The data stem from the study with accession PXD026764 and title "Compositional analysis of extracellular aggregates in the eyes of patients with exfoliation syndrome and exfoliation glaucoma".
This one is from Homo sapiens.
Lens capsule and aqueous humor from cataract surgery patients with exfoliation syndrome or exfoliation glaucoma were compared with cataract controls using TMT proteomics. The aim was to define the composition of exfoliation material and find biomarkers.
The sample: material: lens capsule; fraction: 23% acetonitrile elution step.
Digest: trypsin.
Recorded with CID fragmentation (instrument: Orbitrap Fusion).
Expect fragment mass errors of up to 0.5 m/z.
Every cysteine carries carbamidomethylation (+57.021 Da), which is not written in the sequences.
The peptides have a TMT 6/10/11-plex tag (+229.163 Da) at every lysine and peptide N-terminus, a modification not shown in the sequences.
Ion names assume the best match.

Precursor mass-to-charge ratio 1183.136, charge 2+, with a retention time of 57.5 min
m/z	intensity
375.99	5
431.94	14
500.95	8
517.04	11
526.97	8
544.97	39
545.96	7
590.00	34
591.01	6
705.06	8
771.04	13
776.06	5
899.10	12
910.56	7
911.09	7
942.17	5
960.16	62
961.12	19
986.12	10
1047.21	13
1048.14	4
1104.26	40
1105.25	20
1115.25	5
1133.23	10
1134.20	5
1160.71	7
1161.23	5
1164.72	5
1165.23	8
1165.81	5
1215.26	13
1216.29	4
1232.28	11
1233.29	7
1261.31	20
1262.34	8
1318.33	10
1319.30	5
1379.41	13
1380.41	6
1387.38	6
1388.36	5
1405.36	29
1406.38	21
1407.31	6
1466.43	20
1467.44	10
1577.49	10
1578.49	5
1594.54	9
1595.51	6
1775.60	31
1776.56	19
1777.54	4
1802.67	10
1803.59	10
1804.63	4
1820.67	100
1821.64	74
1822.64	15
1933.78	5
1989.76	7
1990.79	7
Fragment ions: 375.99 (y1 +K) | 590.00 (y3 +TL) | 705.06 (y4 +D) | 776.06 (y5 +A) | 960.16 (y7 +PS) | 1047.21 (y8 +S) | 1104.26 (y9 +G) | 1232.28 (y10 +Q) | 1379.41 (y11 +F) | 1466.43 (y12 +S) | 1594.54 (y13 +Q) | 1820.67 (y15 +PE) | 910.56 (y15(2+)) | 1933.78 (y16 +I) | 431.94 (b2 +TT) | 544.97 (b3 +I) | 771.04 (b5 +PE) | 899.10 (b6 +Q) | 986.12 (b7 +S) | 1133.23 (b8 +F) | 1261.31 (b9 +Q) | 1318.33 (b10 +G) | 1405.36 (b11 +S) | 1775.60 (b15) | 1989.76 (b17 +TL) | 942.17 (y7-H2O) | 1215.26 (y10-NH3) | 1577.49 (y13-NH3) | 526.97 (b3-H2O) | 1115.25 (b8-H2O) | 1387.38 (b11-H2O) | 517.04 (a3) | 545.96 (b3 13C) | 591.01 (y3 13C) | 961.12 (y7 13C) | 1048.14 (y8 13C) | 1134.20 (b8 13C) | 1216.29 (y10-NH3 13C) | 1262.34 (b9 13C) | 1319.30 (b10 13C) | 1380.41 (y11 13C) | 1406.38 (b11 13C) | 1467.44 (y12 13C) | 1578.49 (y13-NH3 13C) | 1595.51 (y13 13C) | 1776.56 (b15 13C) | 1821.64 (y15 13C) | 1990.79 (b17 13C)
Rank 1: TTIPEQSFQGSPSADTLK
Assignment confidence: 0.99
Alternatives: none in contention
Mods: only the fixed ones
Molecular formula: C98[13C]8H171N23[15N]2O35
Calculated mass: 2364.2579 Da
Protein match: Collagen alpha-2(IV) chain (COL4A2, P08572)
Position in protein: 1677-1694
Measured neutral mass: 2364.257 Da
Order not fixed by the main ion series: T1-T2, P4-E5, P12-S13, T16-L17